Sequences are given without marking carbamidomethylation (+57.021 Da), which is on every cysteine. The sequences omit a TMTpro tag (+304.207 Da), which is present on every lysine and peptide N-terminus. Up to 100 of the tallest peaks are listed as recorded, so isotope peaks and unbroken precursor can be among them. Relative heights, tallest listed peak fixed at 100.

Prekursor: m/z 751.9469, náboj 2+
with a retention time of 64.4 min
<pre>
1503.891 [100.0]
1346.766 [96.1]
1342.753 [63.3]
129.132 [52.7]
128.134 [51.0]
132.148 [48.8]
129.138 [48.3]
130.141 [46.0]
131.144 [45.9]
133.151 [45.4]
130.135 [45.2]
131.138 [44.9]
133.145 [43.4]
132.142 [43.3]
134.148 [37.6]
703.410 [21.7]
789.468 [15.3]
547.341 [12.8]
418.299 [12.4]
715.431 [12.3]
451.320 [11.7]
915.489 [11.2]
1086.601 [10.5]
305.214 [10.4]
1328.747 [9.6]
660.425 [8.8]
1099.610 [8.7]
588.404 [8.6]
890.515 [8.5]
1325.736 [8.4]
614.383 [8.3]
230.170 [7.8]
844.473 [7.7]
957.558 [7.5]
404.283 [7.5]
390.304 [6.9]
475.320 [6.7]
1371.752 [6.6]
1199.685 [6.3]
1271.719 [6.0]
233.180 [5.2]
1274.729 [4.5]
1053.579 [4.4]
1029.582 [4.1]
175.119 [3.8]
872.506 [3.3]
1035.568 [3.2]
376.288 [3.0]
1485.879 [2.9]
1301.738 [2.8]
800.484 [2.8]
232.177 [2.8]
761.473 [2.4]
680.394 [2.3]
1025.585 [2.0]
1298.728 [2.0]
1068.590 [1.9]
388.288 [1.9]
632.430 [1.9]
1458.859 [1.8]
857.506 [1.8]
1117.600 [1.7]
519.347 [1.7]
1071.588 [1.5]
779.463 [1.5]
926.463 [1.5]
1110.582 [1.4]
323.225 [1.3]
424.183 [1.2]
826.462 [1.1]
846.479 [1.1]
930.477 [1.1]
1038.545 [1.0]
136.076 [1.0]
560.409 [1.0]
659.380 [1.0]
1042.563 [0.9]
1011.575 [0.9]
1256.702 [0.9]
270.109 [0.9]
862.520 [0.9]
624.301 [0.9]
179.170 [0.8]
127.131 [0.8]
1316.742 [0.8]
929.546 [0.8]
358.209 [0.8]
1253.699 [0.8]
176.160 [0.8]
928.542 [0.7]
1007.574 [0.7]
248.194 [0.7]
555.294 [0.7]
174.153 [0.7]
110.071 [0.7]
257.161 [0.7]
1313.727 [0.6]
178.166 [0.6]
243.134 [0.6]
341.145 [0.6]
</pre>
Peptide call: VALPDGATVTVR [0.90]
PTMs: only the fixed ones | Chemical formula: C60[13C]7H116N16[15N]2O20 | Monoisotopic mass: 1501.8789 Da | Precursor error: +0.2 ppm | Matched intensity: 56% | Cleavages seen: 8 of 11 | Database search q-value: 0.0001 | Source protein: Sorting nexin-27 (Snx27, Q8K4V4) | Position in protein: 277-288 | Taxon: Rattus norvegicus | Neutral mass: 1501.879 Da | Order not shown by the fragments: P4-D5, V9-V11
Peaks accounted for:
127.131: reporter
128.134: reporter
129.132: reporter
129.138: reporter
130.135: reporter
130.141: reporter
131.138: reporter
131.144: reporter
132.142: reporter
132.148: reporter
133.145: reporter
133.151: reporter
134.148: reporter
175.119: y1
257.161: y2-NH3
305.214: cleaved tag
358.209: y3-NH3
376.288: a1
404.283: b1
475.320: b2
560.409: a3
588.404: b3
703.410: y7
800.484: b5
857.506: b6
915.489: y9
928.542: b7
929.546: b7 13C
1011.575: b8-H2O
1029.582: b8
1099.610: y11

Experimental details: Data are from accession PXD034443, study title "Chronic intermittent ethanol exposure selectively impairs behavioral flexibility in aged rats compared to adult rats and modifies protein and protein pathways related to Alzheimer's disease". Sampled organism(s): Rattus norvegicus. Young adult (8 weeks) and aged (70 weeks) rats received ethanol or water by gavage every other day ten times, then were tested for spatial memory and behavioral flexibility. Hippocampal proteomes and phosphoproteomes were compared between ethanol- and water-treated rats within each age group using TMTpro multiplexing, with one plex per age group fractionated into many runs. Recorded for this sample: material: hippocampus; time: aged (70 weeks old at start); tmt mix: ethanol gavage and water gavage rats; fraction: 3. Digestion of the proteins employed trypsin. Note that the instrument was Q Exactive HF.